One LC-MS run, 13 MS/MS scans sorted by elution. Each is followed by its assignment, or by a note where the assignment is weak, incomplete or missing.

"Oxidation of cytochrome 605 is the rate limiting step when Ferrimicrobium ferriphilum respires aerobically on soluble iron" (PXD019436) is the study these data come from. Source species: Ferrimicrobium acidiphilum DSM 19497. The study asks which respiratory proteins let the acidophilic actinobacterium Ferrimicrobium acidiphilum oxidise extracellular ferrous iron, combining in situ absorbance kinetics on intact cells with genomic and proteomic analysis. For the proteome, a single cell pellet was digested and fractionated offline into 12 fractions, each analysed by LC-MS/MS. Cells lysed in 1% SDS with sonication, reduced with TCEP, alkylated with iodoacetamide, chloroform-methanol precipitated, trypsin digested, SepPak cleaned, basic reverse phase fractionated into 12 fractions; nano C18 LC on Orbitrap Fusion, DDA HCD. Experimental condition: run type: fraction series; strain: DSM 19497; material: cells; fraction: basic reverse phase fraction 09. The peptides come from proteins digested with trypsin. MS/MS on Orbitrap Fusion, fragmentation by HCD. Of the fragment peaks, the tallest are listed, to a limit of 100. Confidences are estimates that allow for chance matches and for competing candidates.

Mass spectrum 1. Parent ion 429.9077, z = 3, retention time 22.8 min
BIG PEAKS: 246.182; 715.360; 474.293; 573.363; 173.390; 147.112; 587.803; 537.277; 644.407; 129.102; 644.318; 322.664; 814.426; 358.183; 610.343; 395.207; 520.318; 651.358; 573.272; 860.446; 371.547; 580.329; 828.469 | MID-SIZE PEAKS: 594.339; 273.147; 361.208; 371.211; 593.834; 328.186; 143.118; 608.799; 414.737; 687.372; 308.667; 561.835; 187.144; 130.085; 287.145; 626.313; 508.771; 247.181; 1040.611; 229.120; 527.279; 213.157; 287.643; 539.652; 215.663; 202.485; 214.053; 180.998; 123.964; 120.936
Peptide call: TM(ox)RPAAAVLDVK
Match probability: 99%
Chemical formula: C55H98N16O17S; Bonds covered: 9 of 11; Source protein: Putative transcriptional regulatory protein pdtaR (pdtaR, A0A0D8FS13); Residues: 45-56; Precursor neutral mass: 1286.701 Da
Peak labels: 129.10 y1-H2O, 130.09 y1-NH3, 147.11 y1, 229.12 int(LD), 246.18 y2, 287.15 b5²⁺, 322.66 b6²⁺, 328.19 int(VLD), 358.18 b7²⁺, 361.21 y3, 474.29 y4, 520.32 y10²⁺, 561.84 y11-CH4SO²⁺, 573.36 y5, 593.83 y11²⁺, 594.34 y11²⁺ isotope, 626.31 b6-H2O, 644.32 b6, 644.41 y6, 651.36 b7-CH4SO, 715.36 b7, 814.43 b8

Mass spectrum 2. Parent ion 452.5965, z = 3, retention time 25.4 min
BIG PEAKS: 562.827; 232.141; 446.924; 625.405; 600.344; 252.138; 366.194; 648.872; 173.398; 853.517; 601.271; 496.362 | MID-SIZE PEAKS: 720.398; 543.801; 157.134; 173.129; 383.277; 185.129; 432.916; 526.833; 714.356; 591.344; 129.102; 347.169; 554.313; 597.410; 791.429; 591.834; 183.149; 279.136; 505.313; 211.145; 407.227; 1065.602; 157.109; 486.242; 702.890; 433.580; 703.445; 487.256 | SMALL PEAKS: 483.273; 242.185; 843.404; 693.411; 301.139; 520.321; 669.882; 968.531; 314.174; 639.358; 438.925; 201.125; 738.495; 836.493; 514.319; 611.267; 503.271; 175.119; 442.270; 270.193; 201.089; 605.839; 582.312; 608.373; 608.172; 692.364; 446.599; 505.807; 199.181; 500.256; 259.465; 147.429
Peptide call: RLLLEIDRDGR
Match probability: 99%
Chemical formula: C57H102N20O18; Bonds covered: 10 of 10; Source protein: DNA topoisomerase (ATP-hydrolyzing) (gyrBR, A0A0D8FW09); Residues: 133-143; Precursor neutral mass: 1354.768 Da
Peak labels: 157.11 y1-H2O, 175.12 y1, 232.14 y2, 252.14 y4²⁺, 270.19 b2, 301.14 y5-NH3²⁺, 347.17 y3, 366.19 y6²⁺, 383.28 b3, 446.60 parent-H2O³⁺, 446.92 parent-NH3³⁺, 486.24 y4-NH3, 487.26 y8²⁺, 496.36 b4, 503.27 y4, 505.31 b8²⁺, 543.80 y9²⁺, 554.31 b9-NH3²⁺, 562.83 b9²⁺, 591.34 b10²⁺, 591.83 y10-NH3²⁺, 597.41 a5, 600.34 y10²⁺, 601.27 y5-NH3, 608.37 b5-NH3, 625.41 b5, 714.36 y6-NH3, 738.50 b6, 836.49 b7-NH3, 843.40 y7-NH3, 853.52 b7

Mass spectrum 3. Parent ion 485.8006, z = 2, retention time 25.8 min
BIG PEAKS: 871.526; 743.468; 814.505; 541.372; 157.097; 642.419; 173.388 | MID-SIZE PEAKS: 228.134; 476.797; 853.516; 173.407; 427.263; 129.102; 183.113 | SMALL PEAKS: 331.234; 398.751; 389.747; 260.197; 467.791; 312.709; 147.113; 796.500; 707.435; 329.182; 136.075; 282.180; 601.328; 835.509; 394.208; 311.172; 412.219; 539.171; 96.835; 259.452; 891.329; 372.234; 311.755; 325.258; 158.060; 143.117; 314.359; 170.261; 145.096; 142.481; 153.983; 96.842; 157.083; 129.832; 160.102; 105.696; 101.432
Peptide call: VGATTPLALK
Match probability: 99%
Chemical formula: C44H79N11O13; Bonds covered: 8 of 9; Source protein: Rod shape-determining protein MreD (FEAC_00590, A0A0D8FYG7); Residues: 92-101; Precursor neutral mass: 969.587 Da
Peak labels: 129.10 a2, 147.11 y1, 157.10 b2, 228.13 b3, 260.20 y2, 282.18 int(PLA), 311.17 b4-H2O, 312.71 y6-H2O²⁺, 329.18 b4, 331.23 y3, 372.23 y7²⁺, 398.75 y8-H2O²⁺, 412.22 b5-H2O, 427.26 y9-H2O²⁺, 476.80 parent-H2O²⁺, 541.37 y5, 642.42 y6, 743.47 y7, 796.50 y8-H2O, 814.51 y8, 853.52 y9-H2O, 871.53 y9

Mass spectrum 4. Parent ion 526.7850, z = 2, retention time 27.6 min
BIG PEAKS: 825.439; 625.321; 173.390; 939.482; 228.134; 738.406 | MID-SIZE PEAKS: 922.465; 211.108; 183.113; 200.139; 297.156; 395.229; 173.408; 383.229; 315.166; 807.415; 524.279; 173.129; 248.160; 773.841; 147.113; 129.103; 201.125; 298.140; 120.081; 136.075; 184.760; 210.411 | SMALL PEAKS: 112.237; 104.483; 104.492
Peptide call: LNSLTEFTK
Match probability: 99%
Chemical formula: C47H77N11O16; Bonds covered: 8 of 8; Source protein: Putative amino acid permease YhdG (yhdG, A0A0D8FTK6); Residues: 68-76; Precursor neutral mass: 1051.555 Da
Peak labels: 120.08 imm F, 129.10 y1-H2O, 147.11 y1, 173.13 int(SL-CO), 183.11 int(SL-H2O), 200.14 a2, 201.13 int(SL), 211.11 b2-NH3, 228.13 b2, 248.16 y2, 297.16 b3-H2O, 298.14 b3-NH3, 315.17 b3, 395.23 y3, 524.28 y4, 625.32 y5, 738.41 y6, 807.42 y7-H2O, 825.44 y7, 922.47 y8-NH3, 939.48 y8

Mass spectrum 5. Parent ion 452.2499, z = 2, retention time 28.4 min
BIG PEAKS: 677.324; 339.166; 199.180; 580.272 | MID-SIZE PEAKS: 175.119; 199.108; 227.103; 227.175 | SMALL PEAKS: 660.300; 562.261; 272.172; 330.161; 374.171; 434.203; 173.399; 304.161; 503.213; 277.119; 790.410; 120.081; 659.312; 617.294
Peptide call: LLPEFER
Match probability: 99%
Chemical formula: C42H66N10O12; Bonds covered: 5 of 6; Source protein: Alkyl hydroperoxide reductase subunit C (FEAC_13370, A0A0D8FU90); Residues: 54-60; Precursor neutral mass: 902.485 Da
Peak labels: 120.08 imm F, 175.12 y1, 199.11 int(PE-CO), 199.18 a2, 227.10 int(PE), 227.18 b2, 277.12 int(EF), 304.16 y2, 330.16 y5-H2O²⁺, 339.17 y5²⁺, 374.17 int(PEF), 434.20 y3-NH3, 503.21 int(PEFE), 562.26 y4-H2O, 580.27 y4, 659.31 y5-H2O, 660.30 y5-NH3, 677.32 y5, 790.41 y6

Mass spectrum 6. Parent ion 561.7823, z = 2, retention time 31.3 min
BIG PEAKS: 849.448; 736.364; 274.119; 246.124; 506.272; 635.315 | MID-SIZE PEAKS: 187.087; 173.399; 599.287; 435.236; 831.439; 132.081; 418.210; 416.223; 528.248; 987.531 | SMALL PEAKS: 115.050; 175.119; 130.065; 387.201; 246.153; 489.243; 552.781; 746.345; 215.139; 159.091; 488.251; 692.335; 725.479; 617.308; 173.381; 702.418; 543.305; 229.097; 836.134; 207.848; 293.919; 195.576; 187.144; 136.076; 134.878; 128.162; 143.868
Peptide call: SWLTEAPYR
Match probability: 99%
Chemical formula: C52H75N13O15; Bonds covered: 6 of 8; Source protein: Urocanate hydratase (hutU, A0A0D8FVF6); Residues: 23-31; Precursor neutral mass: 1121.550 Da
Peak labels: 136.08 imm Y, 159.09 imm W, 175.12 y1, 187.14 int(LT-CO), 215.14 int(LT), 246.12 a2, 274.12 b2, 387.20 b3, 416.22 y7-H2O²⁺, 418.21 y3-NH3, 435.24 y3, 488.25 b4, 489.24 y4-NH3, 506.27 y4, 552.78 parent-H2O²⁺, 599.29 b5-H2O, 617.31 y5-H2O, 635.32 y5, 736.36 y6, 831.44 y7-H2O, 849.45 y7

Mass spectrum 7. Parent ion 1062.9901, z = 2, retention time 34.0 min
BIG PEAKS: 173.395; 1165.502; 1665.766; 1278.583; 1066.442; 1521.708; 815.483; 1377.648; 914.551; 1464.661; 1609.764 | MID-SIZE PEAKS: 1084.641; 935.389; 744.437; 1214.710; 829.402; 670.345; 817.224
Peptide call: AGSMLGSGSVIVMDDSSC(cam)PVR
Match probability: 90%
Chemical formula: C85H145N25O32S3; Bonds covered: 8 of 20; Source protein: NADH-quinone oxidoreductase subunit 1 (nqo1, A0A0D8FWY3); Residues: 310-330; Precursor neutral mass: 2123.966 Da
Peak labels: 829.40 b10-H2O, 935.39 y8, 1066.44 y9, 1165.50 y10, 1278.58 y11, 1377.65 y12, 1464.66 y13, 1521.71 y14, 1665.77 y16

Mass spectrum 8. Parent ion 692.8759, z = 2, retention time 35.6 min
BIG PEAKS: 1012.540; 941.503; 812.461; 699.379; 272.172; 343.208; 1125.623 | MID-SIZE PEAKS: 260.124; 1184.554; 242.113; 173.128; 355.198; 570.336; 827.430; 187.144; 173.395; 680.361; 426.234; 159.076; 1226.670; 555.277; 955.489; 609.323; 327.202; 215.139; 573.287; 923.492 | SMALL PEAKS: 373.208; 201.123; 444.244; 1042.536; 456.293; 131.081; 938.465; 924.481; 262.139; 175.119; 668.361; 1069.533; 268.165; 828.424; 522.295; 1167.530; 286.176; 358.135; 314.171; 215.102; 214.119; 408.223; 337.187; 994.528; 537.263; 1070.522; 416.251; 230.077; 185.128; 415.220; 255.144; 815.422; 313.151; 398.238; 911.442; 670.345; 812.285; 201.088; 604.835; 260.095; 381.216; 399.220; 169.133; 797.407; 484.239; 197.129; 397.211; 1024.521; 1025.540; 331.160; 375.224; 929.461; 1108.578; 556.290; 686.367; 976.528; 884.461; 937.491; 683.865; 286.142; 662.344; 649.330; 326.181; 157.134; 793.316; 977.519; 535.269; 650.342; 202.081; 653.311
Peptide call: SATLAELENLAPR
Match probability: 99%
Chemical formula: C59H101N17O21; Bonds covered: 11 of 12; Source protein: Peptidase M20 domain-containing protein 2 (abgB, A0A0D8FY09); Residues: 243-255; Precursor neutral mass: 1383.737 Da
Peak labels: 131.08 a2, 157.13 int(LA-CO), 159.08 b2, 175.12 y1, 185.13 int(LA), 187.14 int(TL-CO), 197.13 int(TL-H2O), 201.09 int(AE), 215.14 int(TL), 242.11 b3-H2O, 255.14 y2-NH3, 260.12 b3, 268.17 int(ATL-H2O), 272.17 y2, 286.18 int(ATL), 314.17 int(LAE), 326.18 y3-NH3, 343.21 y3, 355.20 b4-H2O, 373.21 b4, 415.22 int(TLAE), 416.25 a5, 426.23 b5-H2O, 444.24 b5, 456.29 y4, 555.28 b6-H2O, 570.34 y5, 573.29 b6, 604.84 y11-H2O²⁺, 668.36 b7-H2O, 683.87 parent-H2O²⁺, 686.37 b7, 699.38 y6, 797.41 b8-H2O, 812.46 y7, 911.44 b9-H2O, 923.49 y8-H2O, 924.48 y8-NH3, 929.46 b9, 941.50 y8, 994.53 y9-H2O, 1012.54 y9, 1024.52 b10-H2O, 1042.54 b10, 1125.62 y10, 1226.67 y11

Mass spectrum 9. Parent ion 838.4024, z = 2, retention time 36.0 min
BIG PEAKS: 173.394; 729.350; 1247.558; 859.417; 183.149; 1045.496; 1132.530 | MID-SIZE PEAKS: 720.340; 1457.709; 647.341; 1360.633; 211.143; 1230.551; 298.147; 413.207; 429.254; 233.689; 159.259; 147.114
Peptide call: SEVMEVQEPFAPGQK
Match probability: 90%
Chemical formula: C73H114N18O25S; Bonds covered: 4 of 14; Source protein: Adenylosuccinate lyase (purB, A0A0D8FWF8); Residues: 250-264; Precursor neutral mass: 1674.790 Da
Peak labels: 147.11 y1, 429.25 y4, 647.34 y6, 1230.55 b11-NH3, 1247.56 b11, 1360.63 y12

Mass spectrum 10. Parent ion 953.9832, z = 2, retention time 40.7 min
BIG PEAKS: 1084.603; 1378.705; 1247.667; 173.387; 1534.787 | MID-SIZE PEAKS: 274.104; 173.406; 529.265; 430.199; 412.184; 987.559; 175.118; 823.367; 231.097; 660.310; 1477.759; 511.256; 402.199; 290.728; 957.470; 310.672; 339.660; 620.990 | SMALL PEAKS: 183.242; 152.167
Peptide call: TGDVGVMYPSGVIELVDR
Match probability: 90%
Chemical formula: C83H135N21O28S; Bonds covered: 8 of 17; Source protein: Long-chain-fatty-acid--CoA ligase (FEAC_00250, A0A0D8FY06); Residues: 406-423; Precursor neutral mass: 1905.952 Da
Peak labels: 175.12 y1, 274.10 b3, 402.20 a5, 412.18 b5-H2O, 430.20 b5, 511.26 b6-H2O, 529.27 b6, 660.31 b7, 823.37 b8, 987.56 y9, 1084.60 y10, 1247.67 y11, 1378.71 y12, 1477.76 y13, 1534.79 y14

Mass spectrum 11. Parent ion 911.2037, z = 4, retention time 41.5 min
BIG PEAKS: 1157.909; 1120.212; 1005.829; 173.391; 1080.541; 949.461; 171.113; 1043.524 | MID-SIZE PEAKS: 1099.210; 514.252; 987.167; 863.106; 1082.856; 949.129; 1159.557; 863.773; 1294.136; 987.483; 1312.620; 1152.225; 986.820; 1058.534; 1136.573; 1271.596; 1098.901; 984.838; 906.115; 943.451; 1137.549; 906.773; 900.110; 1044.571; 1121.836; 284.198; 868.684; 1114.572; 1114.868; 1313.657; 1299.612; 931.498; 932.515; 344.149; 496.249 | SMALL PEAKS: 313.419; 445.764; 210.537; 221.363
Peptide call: AVIDDLGLEEPSKDPTQMRPEEM(ox)IAEIQELTK
Match probability: 55%
Competing matches: AVIDDLGLEEPSKDPTQM(ox)RPEEMIAEIQELTK (confidence 35%)
Source protein: ABC1 atypical kinase-like domain-containing protein (ubiB1, A0A0D8FSK2); Residues: 401-432; Precursor neutral mass: 3640.786 Da
Peak labels for the leading candidate: 171.11 b2, 284.20 b3, 514.25 b5, 863.11 y22³⁺, 868.68 y30⁴⁺, 906.12 y23³⁺, 949.13 y24³⁺, 949.46 y24³⁺ isotope, 986.82 y25³⁺, 1005.83 y26³⁺, 1043.52 y27³⁺, 1080.54 y18²⁺, 1120.21 y29³⁺, 1157.91 y30³⁺, 1294.14 y22²⁺, 1299.61 b23²⁺

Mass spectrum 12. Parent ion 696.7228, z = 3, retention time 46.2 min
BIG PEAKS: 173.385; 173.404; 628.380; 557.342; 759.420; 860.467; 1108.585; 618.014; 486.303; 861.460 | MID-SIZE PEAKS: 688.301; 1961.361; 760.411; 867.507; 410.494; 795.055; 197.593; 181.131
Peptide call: LSPVSLNGVIFTTMAATPLR
Match probability: 90%
Chemical formula: C94H158N24O27S; Bonds covered: 6 of 19; Source protein: PBP domain-containing protein (FEAC_05050, A0A0D8FYS0); Residues: 43-62; Precursor neutral mass: 2087.147 Da
Peak labels: 486.30 y4, 557.34 y5, 628.38 y6, 759.42 y7, 860.47 y8, 1108.59 y10

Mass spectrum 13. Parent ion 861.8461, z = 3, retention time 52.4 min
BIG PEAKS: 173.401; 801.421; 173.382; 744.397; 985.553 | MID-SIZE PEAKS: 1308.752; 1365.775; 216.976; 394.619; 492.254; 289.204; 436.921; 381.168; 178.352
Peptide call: IVIAPSNPILSIGPILALGGVGDQLR
Match probability: 60%
Competing matches: other (confidence 40%)
Precursor neutral mass: 2582.516 Da
Peak labels: 744.40 y7, 801.42 y8, 985.55 y10, 1308.75 y13, 1365.78 y14